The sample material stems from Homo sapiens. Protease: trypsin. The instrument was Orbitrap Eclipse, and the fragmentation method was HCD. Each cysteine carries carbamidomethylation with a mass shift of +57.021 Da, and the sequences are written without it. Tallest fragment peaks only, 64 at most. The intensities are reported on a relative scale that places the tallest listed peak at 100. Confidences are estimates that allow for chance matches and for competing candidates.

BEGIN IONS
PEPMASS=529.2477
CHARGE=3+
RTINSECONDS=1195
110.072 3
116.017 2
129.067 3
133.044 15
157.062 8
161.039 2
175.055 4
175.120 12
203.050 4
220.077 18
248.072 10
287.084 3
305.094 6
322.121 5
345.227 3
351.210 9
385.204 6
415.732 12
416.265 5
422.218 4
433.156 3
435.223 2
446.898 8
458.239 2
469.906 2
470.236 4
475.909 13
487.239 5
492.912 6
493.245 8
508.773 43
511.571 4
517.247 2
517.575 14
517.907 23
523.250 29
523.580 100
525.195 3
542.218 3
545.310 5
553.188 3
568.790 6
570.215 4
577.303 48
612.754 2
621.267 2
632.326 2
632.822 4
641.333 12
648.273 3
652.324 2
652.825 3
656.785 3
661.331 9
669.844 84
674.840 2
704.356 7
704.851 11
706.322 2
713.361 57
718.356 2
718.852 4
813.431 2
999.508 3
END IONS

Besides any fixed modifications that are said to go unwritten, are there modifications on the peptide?
No.

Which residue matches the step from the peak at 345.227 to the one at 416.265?
The gap comes to 71.038. The residue that fits is alanine (A), residue mass 71.037.

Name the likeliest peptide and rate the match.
{"CSGQHWEREAAVR": "confident"}

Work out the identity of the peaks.
Imm-H (110.072), a1 (133.044), y1 (175.120), a2 (220.077), b2 (248.072), b3-H2O (287.084), b3 (305.094), y3 (345.227), y6^2 (351.210), y7^2 (415.732), y4 (416.265), b4 (433.156), y11^3 (446.898), y12^3 (475.909), y8^2 (508.773), precursor-H2O^3 (523.250), precursor-NH3^3 (523.580), a5 (542.218), y5 (545.310), b5-NH3 (553.188), y9-NH3^2 (568.790), b5 (570.215), y9^2 (577.303), b10-NH3^2 (612.754), b10^2 (621.267), y10-H2O^2 (632.326), y10-NH3^2 (632.822), y10^2 (641.333), b11-NH3^2 (648.273), b11^2 (656.785), y11-NH3^2 (661.331), y11^2 (669.844), y12-H2O^2 (704.356), y12-NH3^2 (704.851), b12^2 (706.322), y12^2 (713.361), y7-NH3 (813.431), y8-NH3 (999.508)